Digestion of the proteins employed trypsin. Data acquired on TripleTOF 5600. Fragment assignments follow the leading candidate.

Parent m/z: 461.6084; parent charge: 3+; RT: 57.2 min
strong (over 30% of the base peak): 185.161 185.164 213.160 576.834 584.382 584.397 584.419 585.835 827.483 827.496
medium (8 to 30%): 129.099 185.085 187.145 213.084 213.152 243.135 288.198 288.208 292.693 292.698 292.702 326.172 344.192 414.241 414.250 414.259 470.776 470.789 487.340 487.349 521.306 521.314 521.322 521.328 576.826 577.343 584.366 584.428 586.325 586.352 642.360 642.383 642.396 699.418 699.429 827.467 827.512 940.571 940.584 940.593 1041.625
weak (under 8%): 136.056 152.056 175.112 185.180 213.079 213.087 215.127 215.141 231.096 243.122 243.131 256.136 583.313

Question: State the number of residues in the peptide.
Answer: Residue count: 13.

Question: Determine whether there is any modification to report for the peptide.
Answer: No reportable modification.

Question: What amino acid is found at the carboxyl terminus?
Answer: Arginine, symbol R.

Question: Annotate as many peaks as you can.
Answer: y2 +IR (288.208), y4 +AK (487.340), y5 +P (584.382), y5^2+ (292.698), y6 +D (699.418), y8 +GA (827.467), y8^2+ (414.241), y9 +L (940.571), y9^2+ (470.776), y10 +T (1041.625), y10^2+ (521.306), y11^2+ +E (585.835), y12^2+ +L (642.360), b2 +VL (213.160), y11-H2O^2+ (576.826), a2 (185.164)

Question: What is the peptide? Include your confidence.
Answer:
- VLETLGADPAKIR (confidence 99%)

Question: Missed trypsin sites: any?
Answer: Cleavage did not occur after K11; the total is 1.

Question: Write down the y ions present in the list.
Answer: y2, y4, y5, y6, y8, y9, y10, y11 and y12.